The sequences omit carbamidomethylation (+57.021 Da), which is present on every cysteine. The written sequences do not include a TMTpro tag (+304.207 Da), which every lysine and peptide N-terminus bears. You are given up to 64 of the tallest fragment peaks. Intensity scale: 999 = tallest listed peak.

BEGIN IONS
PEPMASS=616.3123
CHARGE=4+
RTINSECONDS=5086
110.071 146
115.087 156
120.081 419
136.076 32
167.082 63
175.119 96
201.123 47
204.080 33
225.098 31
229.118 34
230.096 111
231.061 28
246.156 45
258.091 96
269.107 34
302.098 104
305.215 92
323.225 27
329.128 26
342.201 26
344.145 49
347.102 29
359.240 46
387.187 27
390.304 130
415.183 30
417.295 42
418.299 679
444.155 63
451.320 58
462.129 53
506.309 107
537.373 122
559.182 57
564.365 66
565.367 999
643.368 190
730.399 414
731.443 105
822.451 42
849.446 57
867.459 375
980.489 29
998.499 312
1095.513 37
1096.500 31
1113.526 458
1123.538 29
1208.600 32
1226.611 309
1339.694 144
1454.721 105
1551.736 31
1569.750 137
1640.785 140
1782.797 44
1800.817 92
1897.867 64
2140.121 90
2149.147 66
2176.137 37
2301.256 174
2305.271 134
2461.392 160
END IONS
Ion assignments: 175.12 = y1; 246.16 = y2; 359.24 = y3; 506.31 = y4; 643.37 = y5; 730.40 = y6; 867.46 = y7; 998.50 = y8; 1113.53 = y9; 1226.61 = y10; 1339.69 = y11; 1454.72 = y12; 1569.75 = y13; 1640.79 = y14; 1800.82 = y15; 1897.87 = y16; 418.30 = b1; 565.37 = b2; 822.45 = b4; 1123.54 = b7; 849.45 = y7-H2O; 980.49 = y8-H2O; 1095.51 = y9-H2O; 1096.50 = y9-NH3; 1208.60 = y10-H2O; 1551.74 = y13-H2O; 1782.80 = y15-H2O; 390.30 = a1; 537.37 = a2; 201.12 = DL-CO internal; 225.10 = HS internal; 229.12 = DL internal; 230.10 = PC-CO internal; 231.06 = DD internal; 258.09 = PC internal; 269.11 = MH internal; 302.10 = ADD internal; 329.13 = PCA internal; 342.20 = DLL internal; 344.15 = DDL internal; 347.10 = CAD internal; 415.18 = ADDL internal; 444.16 = PCAD internal; 462.13 = CADD internal; 559.18 = PCADD internal; 110.07 = H immonium; 120.08 = F immonium; 305.22 = whole tag
Likeliest peptide: LFPCADDLLDMHSHFLAR - almost certain
Modified residues: only the fixed ones
Share of listed intensity explained: 84%
Cleavages seen: 17 of 17
Measured neutral mass: 2461.220 Da
Order not fixed by the main ion series: none

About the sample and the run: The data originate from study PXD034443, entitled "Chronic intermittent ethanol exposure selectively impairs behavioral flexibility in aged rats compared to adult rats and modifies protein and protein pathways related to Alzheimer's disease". The biological source of the sample is Rattus norvegicus. Experimental condition: material: hippocampus; time: aged (70 weeks old at start); tmt mix: ethanol gavage and water gavage rats; fraction: 10. Digested with trypsin. These spectra were measured on Q Exactive HF.